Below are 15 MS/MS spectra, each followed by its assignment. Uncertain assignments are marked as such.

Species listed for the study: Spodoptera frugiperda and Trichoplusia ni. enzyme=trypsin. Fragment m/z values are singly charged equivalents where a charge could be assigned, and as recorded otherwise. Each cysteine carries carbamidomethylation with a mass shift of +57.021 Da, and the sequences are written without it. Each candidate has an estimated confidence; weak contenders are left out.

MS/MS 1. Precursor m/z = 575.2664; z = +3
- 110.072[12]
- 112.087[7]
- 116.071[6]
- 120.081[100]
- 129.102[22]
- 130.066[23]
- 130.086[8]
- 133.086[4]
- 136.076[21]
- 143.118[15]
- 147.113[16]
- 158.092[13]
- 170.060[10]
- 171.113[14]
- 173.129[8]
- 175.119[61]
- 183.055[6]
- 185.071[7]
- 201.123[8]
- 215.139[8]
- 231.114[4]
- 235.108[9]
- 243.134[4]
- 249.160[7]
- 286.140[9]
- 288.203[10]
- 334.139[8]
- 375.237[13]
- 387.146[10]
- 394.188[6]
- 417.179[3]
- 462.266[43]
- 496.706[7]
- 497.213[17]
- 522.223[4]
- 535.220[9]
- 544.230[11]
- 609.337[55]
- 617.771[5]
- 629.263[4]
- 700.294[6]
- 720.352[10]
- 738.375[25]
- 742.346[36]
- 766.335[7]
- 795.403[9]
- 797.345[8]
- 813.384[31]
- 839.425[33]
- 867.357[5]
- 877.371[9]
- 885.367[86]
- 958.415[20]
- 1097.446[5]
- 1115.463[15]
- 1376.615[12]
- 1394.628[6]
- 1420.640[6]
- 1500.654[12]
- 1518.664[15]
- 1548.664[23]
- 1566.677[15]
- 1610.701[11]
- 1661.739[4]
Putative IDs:
1. LGDFSVIDTEFSSIR with a calcium ion in place of two protons (+37.947 Da); the site is not settled, probability 90%
Peak assignments: 112.087 -> immonium R-NH3, 120.081 -> immonium F, 143.118 -> a2, 158.092 -> y1-NH3, 171.113 -> b2, 173.129 -> internal SI-CO, 175.119 -> y1, 201.123 -> internal SI, 235.108 -> internal FS, 286.140 -> b3, 288.203 -> y2, 375.237 -> y3, 462.266 -> y4, 496.706 -> y8++, 609.337 -> y5, 738.375 -> y6, 797.345 -> y14-NH3++, 839.425 -> y7, 867.357 -> b8-H2O, 885.367 -> b8, 1097.446 -> b10-H2O, 1115.463 -> b10, 1420.640 -> y12-H2O, 1610.701 -> y14

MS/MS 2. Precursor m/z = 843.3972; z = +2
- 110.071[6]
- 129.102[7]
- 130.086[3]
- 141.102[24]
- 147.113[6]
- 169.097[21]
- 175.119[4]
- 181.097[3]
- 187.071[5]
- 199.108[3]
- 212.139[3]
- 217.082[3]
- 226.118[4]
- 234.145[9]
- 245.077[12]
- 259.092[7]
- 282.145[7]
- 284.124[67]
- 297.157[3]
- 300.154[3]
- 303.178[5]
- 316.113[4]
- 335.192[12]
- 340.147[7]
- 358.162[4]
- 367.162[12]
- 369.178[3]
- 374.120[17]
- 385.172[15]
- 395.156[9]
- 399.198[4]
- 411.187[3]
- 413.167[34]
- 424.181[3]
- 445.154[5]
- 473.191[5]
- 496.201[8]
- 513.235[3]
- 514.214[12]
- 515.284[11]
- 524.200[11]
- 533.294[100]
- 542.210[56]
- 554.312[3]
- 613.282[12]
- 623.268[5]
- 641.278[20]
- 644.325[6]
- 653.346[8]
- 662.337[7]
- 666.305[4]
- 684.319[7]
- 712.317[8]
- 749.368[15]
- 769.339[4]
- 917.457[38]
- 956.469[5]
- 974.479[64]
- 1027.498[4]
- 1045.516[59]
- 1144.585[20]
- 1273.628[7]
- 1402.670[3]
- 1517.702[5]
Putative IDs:
1. PADEEVAGPASEPTTSK, probability 99%
Elemental formula: C70H112N18O30 | Intensity explained: 91%
Peak assignments: 129.102 -> y1-H2O, 130.086 -> y1-NH3, 141.102 -> a2, 147.113 -> y1, 169.097 -> b2, 181.097 -> internal PT-H2O, 187.071 -> internal AD, 199.108 -> internal PT, 217.082 -> internal SE, 226.118 -> internal AGP, 234.145 -> y2, 245.077 -> internal DE, 259.092 -> internal EE, 282.145 -> internal EVA-H2O, 284.124 -> b3, 297.157 -> internal AGPA, 300.154 -> internal EVA, 316.113 -> internal ADE, 335.192 -> y3, 358.162 -> internal EEV, 374.120 -> internal DEE, 385.172 -> a4, 395.156 -> b4-H2O, 413.167 -> b4, 445.154 -> internal ADEE, 473.191 -> internal DEEV, 514.214 -> a5, 515.284 -> y5-H2O, 524.200 -> b5-H2O, 533.294 -> y5, 542.210 -> b5, 613.282 -> a6, 623.268 -> b6-H2O, 641.278 -> b6, 644.325 -> y6-H2O, 662.337 -> y6, 684.319 -> a7, 712.317 -> b7, 749.368 -> y7, 769.339 -> b8, 917.457 -> y9, 956.469 -> y10-H2O, 974.479 -> y10, 1027.498 -> y11-H2O, 1045.516 -> y11, 1144.585 -> y12, 1273.628 -> y13, 1402.670 -> y14, 1517.702 -> y15

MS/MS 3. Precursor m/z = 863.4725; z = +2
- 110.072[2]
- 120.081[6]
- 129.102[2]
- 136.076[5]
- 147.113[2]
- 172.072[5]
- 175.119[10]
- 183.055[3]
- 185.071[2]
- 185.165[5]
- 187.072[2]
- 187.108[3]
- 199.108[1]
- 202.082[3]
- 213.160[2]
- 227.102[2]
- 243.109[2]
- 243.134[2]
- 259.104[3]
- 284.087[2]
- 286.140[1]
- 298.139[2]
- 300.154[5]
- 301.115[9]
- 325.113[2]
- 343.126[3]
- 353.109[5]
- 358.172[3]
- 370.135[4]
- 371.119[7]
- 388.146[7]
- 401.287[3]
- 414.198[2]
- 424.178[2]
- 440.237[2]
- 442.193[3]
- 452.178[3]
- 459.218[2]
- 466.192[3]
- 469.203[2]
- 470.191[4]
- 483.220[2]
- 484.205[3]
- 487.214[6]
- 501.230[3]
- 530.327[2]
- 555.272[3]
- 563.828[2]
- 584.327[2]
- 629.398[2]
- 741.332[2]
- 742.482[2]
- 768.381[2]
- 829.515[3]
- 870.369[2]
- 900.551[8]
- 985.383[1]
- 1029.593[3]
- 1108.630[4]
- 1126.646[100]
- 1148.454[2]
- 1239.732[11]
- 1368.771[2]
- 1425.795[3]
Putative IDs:
1. VSNGEIPEASLVELLR, probability 99%
Elemental formula: C75H128N20O26 | Intensity explained: 73%
Peak assignments: 172.072 -> internal NG, 175.119 -> y1, 185.165 -> internal LV-CO, 187.072 -> internal GE, 187.108 -> b2, 199.108 -> internal PE-CO, 202.082 -> internal SN, 213.160 -> internal LV, 227.102 -> internal PE, 243.134 -> internal EI, 259.104 -> internal SNG, 298.139 -> internal PEA, 300.154 -> internal GEI, 301.115 -> internal NGE, 358.172 -> b4, 388.146 -> internal SNGE, 401.287 -> y3, 414.198 -> internal NGEI, 459.218 -> a5, 469.203 -> b5-H2O, 470.191 -> b5-NH3, 487.214 -> b5, 530.327 -> y4, 563.828 -> y10++, 629.398 -> y5, 742.482 -> y6, 829.515 -> y7, 900.551 -> y8, 1029.593 -> y9, 1108.630 -> y10-H2O, 1126.646 -> y10, 1239.732 -> y11, 1368.771 -> y12, 1425.795 -> y13

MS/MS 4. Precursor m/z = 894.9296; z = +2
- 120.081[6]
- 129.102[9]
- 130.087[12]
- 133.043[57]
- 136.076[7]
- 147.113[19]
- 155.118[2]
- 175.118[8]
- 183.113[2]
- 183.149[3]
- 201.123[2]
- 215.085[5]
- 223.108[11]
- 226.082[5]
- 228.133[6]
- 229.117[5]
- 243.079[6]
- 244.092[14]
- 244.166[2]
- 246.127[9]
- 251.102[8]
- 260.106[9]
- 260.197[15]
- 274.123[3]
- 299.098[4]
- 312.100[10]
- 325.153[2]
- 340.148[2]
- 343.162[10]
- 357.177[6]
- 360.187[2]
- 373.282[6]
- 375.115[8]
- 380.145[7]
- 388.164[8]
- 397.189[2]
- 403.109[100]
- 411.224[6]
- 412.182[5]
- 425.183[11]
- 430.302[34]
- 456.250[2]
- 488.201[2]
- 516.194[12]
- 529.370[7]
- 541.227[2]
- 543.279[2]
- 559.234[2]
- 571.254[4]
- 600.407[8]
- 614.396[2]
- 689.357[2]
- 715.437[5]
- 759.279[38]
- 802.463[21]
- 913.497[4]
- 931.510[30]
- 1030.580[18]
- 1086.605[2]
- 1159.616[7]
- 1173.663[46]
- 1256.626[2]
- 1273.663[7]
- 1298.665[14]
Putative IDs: unknown

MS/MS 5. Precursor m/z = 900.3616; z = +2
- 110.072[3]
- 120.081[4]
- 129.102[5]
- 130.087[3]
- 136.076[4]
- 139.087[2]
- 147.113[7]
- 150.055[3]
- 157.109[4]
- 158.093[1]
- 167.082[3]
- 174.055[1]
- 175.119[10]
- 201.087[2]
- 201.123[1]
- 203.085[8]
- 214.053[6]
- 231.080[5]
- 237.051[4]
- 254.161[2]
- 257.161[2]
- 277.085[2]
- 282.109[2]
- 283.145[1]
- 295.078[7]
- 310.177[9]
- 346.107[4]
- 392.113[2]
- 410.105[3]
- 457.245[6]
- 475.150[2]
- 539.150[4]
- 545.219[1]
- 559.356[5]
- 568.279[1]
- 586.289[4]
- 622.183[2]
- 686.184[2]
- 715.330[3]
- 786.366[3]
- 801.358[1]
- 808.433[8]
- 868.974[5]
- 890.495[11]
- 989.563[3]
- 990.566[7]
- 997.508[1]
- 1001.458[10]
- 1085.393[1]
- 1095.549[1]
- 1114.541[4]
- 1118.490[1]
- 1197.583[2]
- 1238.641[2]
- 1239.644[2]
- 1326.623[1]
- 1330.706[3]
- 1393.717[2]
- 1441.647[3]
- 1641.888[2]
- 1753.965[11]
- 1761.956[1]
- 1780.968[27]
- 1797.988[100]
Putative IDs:
1. MM[Dioxidation]DEM[Oxidation]ITNAEEFYK, probability 45%
2. M[Dioxidation]MDEM[Oxidation]ITNAEEFYK, probability 45%
Localization is not certain.
Peak assignments (top candidate): 120.081 -> immonium F, 129.102 -> y1-H2O, 130.087 -> y1-NH3, 136.076 -> immonium Y, 147.113 -> y1, 295.078 -> b2, 310.177 -> y2, 392.113 -> internal DEM[Oxidation], 410.105 -> b3, 457.245 -> y3, 539.150 -> b4, 568.279 -> y4-H2O, 586.289 -> y4, 622.183 -> b5-CH4SO, 686.184 -> b5, 715.330 -> y5, 786.366 -> y6, 1001.458 -> y8, 1085.393 -> b9, 1114.541 -> y9, 1197.583 -> y10-CH4SO, 1326.623 -> y11-CH4SO, 1441.647 -> y12-CH4SO

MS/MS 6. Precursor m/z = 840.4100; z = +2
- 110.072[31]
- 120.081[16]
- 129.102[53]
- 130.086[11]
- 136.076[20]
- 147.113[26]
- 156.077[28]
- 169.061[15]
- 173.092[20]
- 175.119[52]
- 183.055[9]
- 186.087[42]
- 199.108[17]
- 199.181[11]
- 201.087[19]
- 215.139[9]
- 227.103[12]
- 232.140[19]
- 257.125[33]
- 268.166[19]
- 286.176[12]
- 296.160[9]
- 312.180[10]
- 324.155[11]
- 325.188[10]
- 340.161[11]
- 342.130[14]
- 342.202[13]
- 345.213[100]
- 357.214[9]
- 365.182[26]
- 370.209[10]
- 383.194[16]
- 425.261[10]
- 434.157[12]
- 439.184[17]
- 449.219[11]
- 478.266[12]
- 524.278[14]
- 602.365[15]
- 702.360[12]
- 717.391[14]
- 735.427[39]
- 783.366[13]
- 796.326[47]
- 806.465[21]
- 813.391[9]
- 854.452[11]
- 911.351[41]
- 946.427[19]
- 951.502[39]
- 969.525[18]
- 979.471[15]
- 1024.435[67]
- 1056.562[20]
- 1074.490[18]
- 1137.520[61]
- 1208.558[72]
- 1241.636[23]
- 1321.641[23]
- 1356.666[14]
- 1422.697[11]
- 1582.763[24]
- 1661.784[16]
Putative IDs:
1. PPEDGQSYAPNVLHR, probability 99%
Elemental formula: C73H110N22O24 | Intensity explained: 28%
Peak assignments: 110.072 -> immonium H, 136.076 -> immonium Y, 175.119 -> y1, 296.160 -> a3, 312.180 -> y2, 324.155 -> b3, 342.130 -> internal PED, 425.261 -> y3, 439.184 -> b4, 735.427 -> y6, 783.366 -> y14-NH3++, 806.465 -> y7, 969.525 -> y8, 1024.435 -> b10-H2O, 1056.562 -> y9, 1241.636 -> y11, 1356.666 -> y12, 1582.763 -> y14
Probable co-eluting peptide: GQATLAIIDCTSSEGR (2+, m/z 839.91): 186.087 -> b2, 232.140 -> y2, 257.125 -> b3, 796.326 -> y7, 911.351 -> y8, 1137.520 -> y10, 1208.558 -> y11, 1321.641 -> y12, 1422.697 -> y13

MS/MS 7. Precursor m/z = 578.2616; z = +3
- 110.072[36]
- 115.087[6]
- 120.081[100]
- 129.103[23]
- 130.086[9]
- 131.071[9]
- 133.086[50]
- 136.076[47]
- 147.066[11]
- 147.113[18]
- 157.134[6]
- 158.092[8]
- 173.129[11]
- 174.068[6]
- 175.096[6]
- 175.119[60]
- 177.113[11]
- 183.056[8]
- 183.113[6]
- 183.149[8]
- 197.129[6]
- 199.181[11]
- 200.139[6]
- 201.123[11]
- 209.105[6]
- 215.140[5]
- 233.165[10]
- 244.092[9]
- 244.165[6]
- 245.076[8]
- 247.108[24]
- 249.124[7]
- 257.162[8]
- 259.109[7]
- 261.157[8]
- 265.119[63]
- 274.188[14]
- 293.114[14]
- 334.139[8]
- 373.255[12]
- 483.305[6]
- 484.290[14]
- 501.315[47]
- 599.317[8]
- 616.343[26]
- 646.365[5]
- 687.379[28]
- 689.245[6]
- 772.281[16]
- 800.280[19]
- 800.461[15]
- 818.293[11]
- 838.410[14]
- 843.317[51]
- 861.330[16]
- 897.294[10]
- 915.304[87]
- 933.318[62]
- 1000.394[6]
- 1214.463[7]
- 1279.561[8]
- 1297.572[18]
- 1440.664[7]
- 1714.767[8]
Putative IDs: unidentified

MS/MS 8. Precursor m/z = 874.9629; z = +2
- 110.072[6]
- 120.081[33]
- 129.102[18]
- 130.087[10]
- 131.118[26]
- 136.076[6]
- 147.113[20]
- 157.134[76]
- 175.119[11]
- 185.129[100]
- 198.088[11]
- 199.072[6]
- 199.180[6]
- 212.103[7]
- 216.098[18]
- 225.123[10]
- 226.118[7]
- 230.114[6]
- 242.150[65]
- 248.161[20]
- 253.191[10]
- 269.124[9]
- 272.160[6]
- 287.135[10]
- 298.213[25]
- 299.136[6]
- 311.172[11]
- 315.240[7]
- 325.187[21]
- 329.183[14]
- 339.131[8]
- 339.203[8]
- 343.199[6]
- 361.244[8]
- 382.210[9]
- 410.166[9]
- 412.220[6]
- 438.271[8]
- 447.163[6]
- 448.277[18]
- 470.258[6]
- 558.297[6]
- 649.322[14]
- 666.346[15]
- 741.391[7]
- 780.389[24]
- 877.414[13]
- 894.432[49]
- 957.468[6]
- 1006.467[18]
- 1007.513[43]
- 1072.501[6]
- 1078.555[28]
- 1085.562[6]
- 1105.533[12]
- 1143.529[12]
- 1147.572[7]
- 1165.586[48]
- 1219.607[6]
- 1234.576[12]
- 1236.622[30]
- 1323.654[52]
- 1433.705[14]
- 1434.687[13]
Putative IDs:
1. AIIQSASALNNW[Dioxidation]SLTK, probability 90%
Elemental formula: C76H125N21O26 | Intensity explained: 73%
Peak assignments: 129.102 -> y1-H2O, 130.087 -> y1-NH3, 147.113 -> y1, 157.134 -> a2, 185.129 -> b2, 198.088 -> internal QS-H2O, 212.103 -> internal ASA-H2O, 216.098 -> internal QS, 230.114 -> internal ASA, 242.150 -> internal IQ, 248.161 -> y2, 269.124 -> internal QSA-H2O, 272.160 -> internal SAL, 287.135 -> internal QSA, 298.213 -> b3, 311.172 -> internal IQS-H2O, 329.183 -> internal IQS, 343.199 -> internal ASAL, 361.244 -> y3, 447.163 -> internal NNW[Dioxidation], 448.277 -> y4, 649.322 -> y5-NH3, 666.346 -> y5, 780.389 -> y6, 877.414 -> y7-NH3, 894.432 -> y7, 1007.513 -> y8, 1078.555 -> y9, 1147.572 -> y10-H2O, 1165.586 -> y10, 1236.622 -> y11, 1323.654 -> y12, 1433.705 -> y13-H2O, 1434.687 -> y13-NH3

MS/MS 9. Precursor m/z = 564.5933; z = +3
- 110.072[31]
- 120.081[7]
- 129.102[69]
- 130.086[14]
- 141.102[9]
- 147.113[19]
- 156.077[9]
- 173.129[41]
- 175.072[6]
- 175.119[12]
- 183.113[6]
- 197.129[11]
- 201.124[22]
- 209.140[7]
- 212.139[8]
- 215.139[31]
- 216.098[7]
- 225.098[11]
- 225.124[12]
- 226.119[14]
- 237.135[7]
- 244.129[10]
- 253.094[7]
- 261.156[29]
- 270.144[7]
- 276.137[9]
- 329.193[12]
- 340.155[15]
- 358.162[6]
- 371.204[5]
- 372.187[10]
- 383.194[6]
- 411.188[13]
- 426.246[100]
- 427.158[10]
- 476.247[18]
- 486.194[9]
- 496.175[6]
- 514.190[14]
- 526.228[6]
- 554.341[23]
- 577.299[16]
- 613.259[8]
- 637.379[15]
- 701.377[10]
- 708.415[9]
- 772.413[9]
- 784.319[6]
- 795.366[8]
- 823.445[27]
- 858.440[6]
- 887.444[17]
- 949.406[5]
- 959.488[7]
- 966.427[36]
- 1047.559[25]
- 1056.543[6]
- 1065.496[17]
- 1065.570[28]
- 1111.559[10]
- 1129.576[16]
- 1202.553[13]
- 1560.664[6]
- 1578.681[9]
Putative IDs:
1. ISSSN[Deamidated]HVGNSMTSQNK, probability 90%
Elemental formula: C66H110N22O28S | Intensity explained: 41%
Peak assignments: 110.072 -> immonium H, 129.102 -> y1-H2O, 130.086 -> y1-NH3, 147.113 -> y1, 173.129 -> a2, 183.113 -> b2-H2O, 201.124 -> b2, 244.129 -> y2-NH3, 261.156 -> y2, 270.144 -> b3-H2O, 371.204 -> y3-H2O, 372.187 -> y3-NH3, 427.158 -> internal SSN[Deamidated]H, 476.247 -> y4, 577.299 -> y5, 795.366 -> y7, 949.406 -> y9-NH3, 966.427 -> y9, 1065.496 -> y10, 1202.553 -> y11, 1560.664 -> y15-H2O, 1578.681 -> y15

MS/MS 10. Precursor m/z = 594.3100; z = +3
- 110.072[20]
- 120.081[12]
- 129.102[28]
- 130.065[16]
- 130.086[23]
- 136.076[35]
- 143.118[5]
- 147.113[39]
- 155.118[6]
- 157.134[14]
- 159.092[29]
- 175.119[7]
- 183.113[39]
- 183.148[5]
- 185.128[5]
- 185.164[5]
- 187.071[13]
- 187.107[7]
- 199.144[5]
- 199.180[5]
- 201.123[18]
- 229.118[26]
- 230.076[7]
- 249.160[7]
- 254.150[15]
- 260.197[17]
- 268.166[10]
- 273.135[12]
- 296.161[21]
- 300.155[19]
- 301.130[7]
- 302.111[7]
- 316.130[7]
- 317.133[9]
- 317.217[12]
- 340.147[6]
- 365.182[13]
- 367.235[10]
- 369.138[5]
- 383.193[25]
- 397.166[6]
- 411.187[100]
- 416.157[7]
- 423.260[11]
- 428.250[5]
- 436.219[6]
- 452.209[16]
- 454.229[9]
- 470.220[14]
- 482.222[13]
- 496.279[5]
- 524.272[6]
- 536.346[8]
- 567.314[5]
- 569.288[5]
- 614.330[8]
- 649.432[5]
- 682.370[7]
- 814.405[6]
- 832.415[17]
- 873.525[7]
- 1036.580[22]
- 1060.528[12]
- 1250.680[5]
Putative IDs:
1. LDNWDVYSHLLYLK with an M+2 precursor, probability 99%
Elemental formula: C85H123N19O23 | Intensity explained: 35%
Peak assignments: 110.072 -> immonium H, 129.102 -> y1-H2O, 130.086 -> y1-NH3, 136.076 -> immonium Y, 147.113 -> y1, 159.092 -> immonium W, 201.123 -> a2, 229.118 -> b2, 260.197 -> y2, 416.157 -> internal DNW, 423.260 -> y3, 536.346 -> y4, 649.432 -> y5, 873.525 -> y7, 1036.580 -> y8, 1250.680 -> y10

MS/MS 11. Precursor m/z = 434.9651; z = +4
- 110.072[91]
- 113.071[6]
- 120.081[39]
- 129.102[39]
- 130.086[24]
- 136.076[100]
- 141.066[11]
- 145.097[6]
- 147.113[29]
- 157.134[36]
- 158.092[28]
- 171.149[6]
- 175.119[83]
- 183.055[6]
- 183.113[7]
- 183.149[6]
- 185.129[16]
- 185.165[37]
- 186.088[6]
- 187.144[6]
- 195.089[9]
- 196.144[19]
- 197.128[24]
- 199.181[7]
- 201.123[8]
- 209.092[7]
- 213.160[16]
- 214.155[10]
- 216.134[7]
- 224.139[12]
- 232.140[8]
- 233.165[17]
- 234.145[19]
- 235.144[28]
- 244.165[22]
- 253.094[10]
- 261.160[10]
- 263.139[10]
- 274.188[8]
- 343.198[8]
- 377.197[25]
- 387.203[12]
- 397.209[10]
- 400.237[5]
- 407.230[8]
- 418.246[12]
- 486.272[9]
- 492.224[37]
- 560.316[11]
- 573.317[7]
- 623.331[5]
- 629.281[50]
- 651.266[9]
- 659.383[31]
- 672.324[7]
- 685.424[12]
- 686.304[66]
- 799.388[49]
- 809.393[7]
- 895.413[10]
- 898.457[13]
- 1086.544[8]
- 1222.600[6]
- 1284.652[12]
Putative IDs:
1. INATDHYLHQFYSK, probability 85%
Elemental formula: C80H113N21O23 | Intensity explained: 29%
Peak assignments: 110.072 -> immonium H, 120.081 -> immonium F, 129.102 -> y1-H2O, 130.086 -> y1-NH3, 136.076 -> immonium Y, 147.113 -> y1, 216.134 -> y2-H2O, 234.145 -> y2, 397.209 -> y3, 809.393 -> y6, 1222.600 -> y9

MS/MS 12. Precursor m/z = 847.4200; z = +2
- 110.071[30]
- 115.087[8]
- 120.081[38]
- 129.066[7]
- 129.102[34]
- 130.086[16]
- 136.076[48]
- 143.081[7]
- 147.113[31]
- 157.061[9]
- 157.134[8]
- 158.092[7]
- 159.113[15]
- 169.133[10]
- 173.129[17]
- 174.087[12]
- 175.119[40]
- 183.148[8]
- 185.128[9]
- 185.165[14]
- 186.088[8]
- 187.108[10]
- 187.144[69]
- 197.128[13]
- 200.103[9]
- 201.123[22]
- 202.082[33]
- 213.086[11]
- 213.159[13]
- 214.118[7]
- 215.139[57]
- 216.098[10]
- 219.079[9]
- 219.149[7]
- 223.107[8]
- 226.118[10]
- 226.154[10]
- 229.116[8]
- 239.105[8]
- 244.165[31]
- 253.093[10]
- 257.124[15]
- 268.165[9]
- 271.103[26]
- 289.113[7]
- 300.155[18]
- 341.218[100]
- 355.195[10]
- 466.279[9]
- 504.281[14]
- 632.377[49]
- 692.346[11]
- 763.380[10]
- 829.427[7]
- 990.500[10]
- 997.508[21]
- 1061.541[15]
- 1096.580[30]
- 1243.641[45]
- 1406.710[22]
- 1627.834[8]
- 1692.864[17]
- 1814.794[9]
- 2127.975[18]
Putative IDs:
1. TLMSAQ[Deamidated]ANLAGMYPPK, probability 85%
2. TLMSAQANLAGMYPPK with an M+1 precursor, probability 5%
A deamidated peptide is hard to tell from a heavier isotope of the unmodified one.
Elemental formula: C74H120N18O23S2 | Intensity explained: 39%
Peak assignments (top candidate): 129.102 -> y1-H2O, 130.086 -> y1-NH3, 136.076 -> immonium Y, 147.113 -> y1, 187.144 -> a2, 197.128 -> b2-H2O, 215.139 -> b2, 226.154 -> y2-H2O, 244.165 -> y2, 341.218 -> y3, 504.281 -> y4, 692.346 -> y6, 763.380 -> y7, 990.500 -> y9, 1061.541 -> y10

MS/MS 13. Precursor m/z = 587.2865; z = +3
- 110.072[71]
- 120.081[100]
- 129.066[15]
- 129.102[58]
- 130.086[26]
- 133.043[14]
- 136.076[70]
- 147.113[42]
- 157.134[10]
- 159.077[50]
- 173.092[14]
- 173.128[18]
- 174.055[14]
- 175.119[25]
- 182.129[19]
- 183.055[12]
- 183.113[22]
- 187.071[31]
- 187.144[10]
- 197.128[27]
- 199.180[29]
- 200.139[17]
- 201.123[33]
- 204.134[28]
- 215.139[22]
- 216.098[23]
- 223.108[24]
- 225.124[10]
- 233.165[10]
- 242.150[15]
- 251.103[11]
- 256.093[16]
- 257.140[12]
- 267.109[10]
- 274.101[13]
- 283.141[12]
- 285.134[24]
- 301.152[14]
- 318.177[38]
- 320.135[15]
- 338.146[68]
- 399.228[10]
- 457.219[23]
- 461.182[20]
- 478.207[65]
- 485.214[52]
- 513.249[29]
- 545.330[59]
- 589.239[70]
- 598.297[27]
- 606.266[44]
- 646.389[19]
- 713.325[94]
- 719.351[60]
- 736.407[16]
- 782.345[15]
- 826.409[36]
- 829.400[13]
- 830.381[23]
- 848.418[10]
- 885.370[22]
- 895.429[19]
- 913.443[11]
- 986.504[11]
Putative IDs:
1. AEHFIDLSQIQCNGK, probability 99%
Elemental formula: C75H118N22O25S | Intensity explained: 66%
Peak assignments: 110.072 -> immonium H, 120.081 -> immonium F, 129.102 -> y1-H2O, 130.086 -> y1-NH3, 133.043 -> immonium C(cam), 147.113 -> y1, 173.092 -> a2, 173.128 -> internal LS-CO, 183.113 -> internal LS-H2O, 201.123 -> internal LS, 204.134 -> y2, 216.098 -> internal SQ, 242.150 -> internal QI, 257.140 -> internal HF-CO, 267.109 -> internal EH, 285.134 -> internal HF, 301.152 -> y3-NH3, 318.177 -> y3, 320.135 -> b3-H2O, 338.146 -> b3, 457.219 -> b8++, 461.182 -> y4-NH3, 478.207 -> y4, 485.214 -> b4, 513.249 -> internal HFID, 589.239 -> y5-NH3, 598.297 -> b5, 606.266 -> y5, 713.325 -> b6, 719.351 -> y6, 826.409 -> b7, 830.381 -> y7-NH3, 895.429 -> b8-H2O, 913.443 -> b8

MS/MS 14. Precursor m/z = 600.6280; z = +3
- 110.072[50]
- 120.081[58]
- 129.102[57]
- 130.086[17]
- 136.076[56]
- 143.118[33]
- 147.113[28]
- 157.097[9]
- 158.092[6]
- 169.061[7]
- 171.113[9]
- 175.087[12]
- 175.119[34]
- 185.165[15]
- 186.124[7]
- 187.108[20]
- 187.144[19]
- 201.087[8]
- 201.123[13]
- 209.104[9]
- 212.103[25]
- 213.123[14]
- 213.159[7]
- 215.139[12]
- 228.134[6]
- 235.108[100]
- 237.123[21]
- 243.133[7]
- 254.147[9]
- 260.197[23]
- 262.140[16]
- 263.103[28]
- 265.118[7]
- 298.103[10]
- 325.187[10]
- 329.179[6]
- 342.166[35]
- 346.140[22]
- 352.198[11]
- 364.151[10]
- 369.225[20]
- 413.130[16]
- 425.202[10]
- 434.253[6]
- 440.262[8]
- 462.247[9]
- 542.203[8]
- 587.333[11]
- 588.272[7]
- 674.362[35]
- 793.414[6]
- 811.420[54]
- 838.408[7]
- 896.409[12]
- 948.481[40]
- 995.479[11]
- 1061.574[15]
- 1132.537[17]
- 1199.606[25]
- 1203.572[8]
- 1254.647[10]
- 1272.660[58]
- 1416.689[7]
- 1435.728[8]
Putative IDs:
1. DFTYPNLHHSFAPPR with an M+1 precursor, probability 99%
Elemental formula: C84H115N23O22 | Intensity explained: 57%
Peak assignments: 110.072 -> immonium H, 120.081 -> immonium F, 136.076 -> immonium Y, 158.092 -> y1-NH3, 175.119 -> y1, 212.103 -> internal PN, 228.134 -> internal NL, 235.108 -> a2, 237.123 -> internal TY-CO, 263.103 -> b2, 265.118 -> internal TY, 325.187 -> internal PNL, 346.140 -> b3-H2O, 352.198 -> y3-NH3, 364.151 -> b3, 369.225 -> y3, 440.262 -> y4, 462.247 -> internal PNLH, 587.333 -> y5, 674.362 -> y6, 793.414 -> y7-H2O, 811.420 -> y7, 948.481 -> y8, 1061.574 -> y9, 1254.647 -> y11-H2O, 1272.660 -> y11, 1435.728 -> y12

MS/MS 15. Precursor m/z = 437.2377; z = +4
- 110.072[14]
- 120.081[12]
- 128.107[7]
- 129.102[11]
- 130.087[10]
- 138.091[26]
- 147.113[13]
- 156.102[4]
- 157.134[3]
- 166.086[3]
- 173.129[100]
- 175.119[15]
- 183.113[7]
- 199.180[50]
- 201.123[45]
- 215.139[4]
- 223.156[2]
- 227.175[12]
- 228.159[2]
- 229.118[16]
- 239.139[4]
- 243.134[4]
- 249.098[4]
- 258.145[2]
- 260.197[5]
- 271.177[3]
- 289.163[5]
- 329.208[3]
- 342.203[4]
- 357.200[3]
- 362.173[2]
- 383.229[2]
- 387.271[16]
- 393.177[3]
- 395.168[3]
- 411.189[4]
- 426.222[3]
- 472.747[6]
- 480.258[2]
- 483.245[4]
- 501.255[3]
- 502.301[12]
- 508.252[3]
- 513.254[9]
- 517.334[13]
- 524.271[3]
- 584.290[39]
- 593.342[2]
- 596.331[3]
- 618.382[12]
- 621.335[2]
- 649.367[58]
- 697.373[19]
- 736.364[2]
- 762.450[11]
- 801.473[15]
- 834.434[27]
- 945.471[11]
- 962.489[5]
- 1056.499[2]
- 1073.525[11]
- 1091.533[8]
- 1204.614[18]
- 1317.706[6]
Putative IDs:
1. SILDILEQHIASHNR, probability 99%
Elemental formula: C75H124N24O24 | Intensity explained: 60%
Peak assignments: 110.072 -> immonium H, 173.129 -> a2, 175.119 -> y1, 183.113 -> b2-H2O, 199.180 -> internal IL-CO, 201.123 -> b2, 215.139 -> internal LE-CO, 227.175 -> internal IL, 229.118 -> internal LD, 243.134 -> internal LE, 289.163 -> y2, 342.203 -> internal ILD, 395.168 -> internal EQH, 426.222 -> y3, 472.747 -> y8-H2O++, 508.252 -> internal LEQH, 513.254 -> y4, 584.290 -> y5, 697.373 -> y6, 834.434 -> y7, 945.471 -> y8-NH3, 962.489 -> y8, 1073.525 -> y9-H2O, 1091.533 -> y9, 1204.614 -> y10, 1317.706 -> y11